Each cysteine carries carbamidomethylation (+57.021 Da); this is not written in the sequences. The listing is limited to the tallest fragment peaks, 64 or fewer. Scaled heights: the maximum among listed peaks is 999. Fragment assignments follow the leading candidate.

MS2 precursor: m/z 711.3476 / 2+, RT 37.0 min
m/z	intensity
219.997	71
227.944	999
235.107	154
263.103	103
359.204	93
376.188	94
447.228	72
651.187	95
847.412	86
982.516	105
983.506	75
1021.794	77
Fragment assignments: 235.107: a2, 263.103: b2, 359.204: y3, 376.188: b3, 447.228: b4, 847.412: y7
Peptide matches:
#1 DFLAQM(+15.99)NNLSPR [90%]
Share of listed intensity explained: 30%
Cleavages seen: 5 of 11
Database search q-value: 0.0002
Neutral mass: 1420.681 Da
Order taken from the database: D1-F2, M6-L9, S10-R12

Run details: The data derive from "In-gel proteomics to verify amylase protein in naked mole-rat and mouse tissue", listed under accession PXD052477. Organisms in this study: Mus musculus and Heterocephalus glaber. Protein cleavage by trypsin. These are HCD spectra acquired on Orbitrap Exploris 480.